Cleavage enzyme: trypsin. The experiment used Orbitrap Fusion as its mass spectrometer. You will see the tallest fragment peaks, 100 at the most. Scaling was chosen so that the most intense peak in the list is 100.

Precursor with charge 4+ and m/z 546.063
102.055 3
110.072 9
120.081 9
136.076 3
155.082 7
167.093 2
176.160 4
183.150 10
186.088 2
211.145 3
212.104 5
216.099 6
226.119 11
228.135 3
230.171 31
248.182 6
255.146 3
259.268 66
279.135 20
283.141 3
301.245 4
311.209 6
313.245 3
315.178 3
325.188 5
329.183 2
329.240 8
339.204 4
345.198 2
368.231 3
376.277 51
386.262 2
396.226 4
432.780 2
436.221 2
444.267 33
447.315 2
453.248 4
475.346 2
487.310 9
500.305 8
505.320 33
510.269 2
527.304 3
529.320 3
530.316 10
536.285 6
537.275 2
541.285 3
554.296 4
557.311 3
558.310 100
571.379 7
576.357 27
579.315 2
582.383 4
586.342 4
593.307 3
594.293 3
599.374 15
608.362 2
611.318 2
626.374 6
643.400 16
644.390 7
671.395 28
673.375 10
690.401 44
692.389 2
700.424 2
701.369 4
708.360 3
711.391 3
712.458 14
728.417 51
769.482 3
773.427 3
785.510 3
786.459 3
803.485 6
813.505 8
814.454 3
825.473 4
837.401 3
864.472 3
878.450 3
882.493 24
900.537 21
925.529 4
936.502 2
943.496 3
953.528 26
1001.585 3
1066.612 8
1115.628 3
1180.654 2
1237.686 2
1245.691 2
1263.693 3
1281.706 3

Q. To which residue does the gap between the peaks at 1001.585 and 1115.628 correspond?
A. Gap 114.043: asparagine (N), residue mass 114.043.

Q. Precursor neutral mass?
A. Result 2180.223 Da; calc: (m/z − 1.00728) × 4.

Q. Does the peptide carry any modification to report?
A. Yes, this peptide has a TMT 6/10/11-plex tag on the N-terminus, deamidation on N2 and a TMT 6/10/11-plex tag on K17.

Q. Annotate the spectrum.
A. 376.28 y1 +K[TMT6plex], 505.32 y2 +E, 576.36 y3 +A, 690.40 y4 +N, 803.49 y5 +I, 900.54 y6 +P, 1001.59 y7 +T, 1115.63 y8 +N, 329.24 b1 +[TMT6plex]-V, 444.27 b2 +N[Deamidated], 558.31 b3 +N, 671.40 b4 +I, 728.42 b5 +G, 825.47 b6 +P, 882.49 b7 +G, 953.53 b8 +A, 1066.61 b9 +I, 1180.65 b10 +N, 1281.71 b11 +T, 487.31 y2-H2O, 673.38 y4-NH3, 786.46 y5-NH3, 541.29 b3-NH3, 711.39 b5-NH3, 936.50 b8-NH3, 1263.69 b11-H2O, 301.25 a1, 530.32 a3, 643.40 a4, 700.42 a5, 925.53 a8, 155.08 int. GP, 183.15 int. PI-CO, 186.09 int. NA, 211.15 int. PI, 212.10 int. GPG, 216.10 int. NT, 226.12 int. PGA, 228.14 int. NI, 283.14 int. GPGA, 325.19 int. PIN, 329.18 int. INT, 339.20 int. PGAI, 396.23 int. PINA, 453.25 int. PGAIN, 554.30 int. PGAINT, 102.06 imm E, 230.17 whole tag

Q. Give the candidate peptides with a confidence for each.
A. [TMT6plex]-VN[Deamidated]NIGPGAINTPINAEK[TMT6plex] [0.98]

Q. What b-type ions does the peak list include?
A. b1, b2, b3, b4, b5, b6, b7, b8, b9, b10 and b11.

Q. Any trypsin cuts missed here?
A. None.

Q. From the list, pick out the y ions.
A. y1, y2, y3, y4, y5, y6, y7 and y8.

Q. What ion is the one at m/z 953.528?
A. m/z 953.528, ion b8, the first 8 residues (VNNIGPGA), charge 1+.